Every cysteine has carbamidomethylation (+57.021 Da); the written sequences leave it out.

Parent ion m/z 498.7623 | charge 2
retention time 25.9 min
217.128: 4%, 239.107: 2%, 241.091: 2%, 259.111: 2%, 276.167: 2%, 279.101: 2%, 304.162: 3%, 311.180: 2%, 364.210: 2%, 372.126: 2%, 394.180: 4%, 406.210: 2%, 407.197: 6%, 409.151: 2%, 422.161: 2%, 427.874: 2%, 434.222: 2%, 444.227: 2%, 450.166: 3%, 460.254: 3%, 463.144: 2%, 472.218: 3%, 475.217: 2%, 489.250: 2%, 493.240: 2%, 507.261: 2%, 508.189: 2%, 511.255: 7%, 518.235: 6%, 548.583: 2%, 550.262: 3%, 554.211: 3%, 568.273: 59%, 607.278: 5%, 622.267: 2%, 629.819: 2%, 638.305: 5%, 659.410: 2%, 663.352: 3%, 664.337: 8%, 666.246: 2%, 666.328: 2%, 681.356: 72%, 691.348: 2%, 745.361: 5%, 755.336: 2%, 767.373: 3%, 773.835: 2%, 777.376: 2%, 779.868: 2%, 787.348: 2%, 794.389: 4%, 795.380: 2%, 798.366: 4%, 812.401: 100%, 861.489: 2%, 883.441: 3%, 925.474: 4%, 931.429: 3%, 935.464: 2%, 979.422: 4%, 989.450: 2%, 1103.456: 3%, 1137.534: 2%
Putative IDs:
1. AIMLGSNYK (99%)
Mods: none | Theoretical neutral mass: 995.5110 Da | Matched intensity: 67% | Bonds covered: 5 of 8 | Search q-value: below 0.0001 | Stretches of unproven order: S6-K9
Fragment annotation:
  511.255 y4
  568.273 y5 +G
  681.356 y6 +L
  812.401 y7 +M
  925.474 y8 +I
  406.210 y3-18
  407.197 y3-17
  493.240 y4-18
  550.262 y5-18
  663.352 y6-18
  664.337 y6-17
  794.389 y7-18
  795.380 y7-17

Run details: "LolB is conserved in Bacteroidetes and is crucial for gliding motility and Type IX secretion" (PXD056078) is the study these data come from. Species: Flavobacterium johnsoniae. Digestion: trypsin. Instrument | timsTOF Pro.